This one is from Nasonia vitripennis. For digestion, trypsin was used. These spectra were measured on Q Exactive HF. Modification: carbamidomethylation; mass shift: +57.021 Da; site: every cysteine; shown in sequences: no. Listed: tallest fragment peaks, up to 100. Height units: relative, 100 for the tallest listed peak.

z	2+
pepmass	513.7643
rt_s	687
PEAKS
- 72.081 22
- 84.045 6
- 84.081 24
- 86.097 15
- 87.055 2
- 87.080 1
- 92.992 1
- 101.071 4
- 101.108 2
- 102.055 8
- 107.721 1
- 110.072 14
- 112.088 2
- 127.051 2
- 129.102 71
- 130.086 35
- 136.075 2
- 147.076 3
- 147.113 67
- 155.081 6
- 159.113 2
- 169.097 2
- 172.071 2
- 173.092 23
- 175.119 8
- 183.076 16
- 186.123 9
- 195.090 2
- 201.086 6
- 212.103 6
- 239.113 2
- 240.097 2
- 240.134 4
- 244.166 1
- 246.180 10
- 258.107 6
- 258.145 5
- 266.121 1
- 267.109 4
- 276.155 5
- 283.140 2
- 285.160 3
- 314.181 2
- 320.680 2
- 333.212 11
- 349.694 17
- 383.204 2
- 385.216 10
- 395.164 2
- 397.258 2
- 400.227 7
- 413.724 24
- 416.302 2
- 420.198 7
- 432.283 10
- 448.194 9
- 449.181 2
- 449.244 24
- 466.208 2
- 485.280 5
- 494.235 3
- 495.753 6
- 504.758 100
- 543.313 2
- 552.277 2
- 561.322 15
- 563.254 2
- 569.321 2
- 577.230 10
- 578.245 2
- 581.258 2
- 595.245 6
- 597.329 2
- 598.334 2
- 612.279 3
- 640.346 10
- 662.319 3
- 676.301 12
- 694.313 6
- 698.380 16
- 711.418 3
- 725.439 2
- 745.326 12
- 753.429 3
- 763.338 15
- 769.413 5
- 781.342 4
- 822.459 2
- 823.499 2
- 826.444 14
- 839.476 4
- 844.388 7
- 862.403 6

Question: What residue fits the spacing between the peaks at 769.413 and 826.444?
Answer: Peak-to-peak difference 57.031; matches glycine (G), residue mass 57.021.

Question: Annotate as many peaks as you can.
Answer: 72.081: imm(V) | 84.045: imm(E-H2O) | 84.081: imm(K-NH3) | 101.108: imm(K) | 102.055: a1 | 110.072: imm(H) | 129.102: y1-H2O | 130.086: y1-NH3 | 147.113: y1 | 173.092: a2 | 183.076: b2-H2O | 201.086: b2 | 239.113: HE-CO internal | 240.097: b3-H2O | 246.180: y2 | 258.107: b3 | 267.109: HE internal | 333.212: y3 | 349.694: y6²⁺ | 385.216: y7²⁺ | 395.164: GAHE internal | 413.724: y8²⁺ | 432.283: y4 | 448.194: b5-H2O | 449.244: y9²⁺ | 466.208: b5 | 504.758: precursor-H2O²⁺ | 543.313: y5-H2O | 561.322: y5 | 577.230: b6-H2O | 595.245: b6 | 676.301: b7-H2O | 694.313: b7 | 698.380: y6 | 763.338: b8-H2O | 769.413: y7 | 781.342: b8 | 826.444: y8 | 862.403: b9-H2O

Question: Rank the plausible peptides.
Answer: EAGAHEVSVK - 0.99

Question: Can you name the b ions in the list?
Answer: b2, b3, b5, b6, b7 and b8.

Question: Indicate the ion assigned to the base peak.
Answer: m/z: 504.758 | Ion: precursor-H2O²⁺ | Description: the whole peptide after loss of water

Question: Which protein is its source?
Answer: Calponin-homology (CH) domain-containing protein (A0A7M7QGZ6), residues 1799 to 1808 (shared; other genes: 4).

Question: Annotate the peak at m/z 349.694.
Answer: m/z 349.694 is y6²⁺: the last 6 residues (HEVSVK), charge 2+.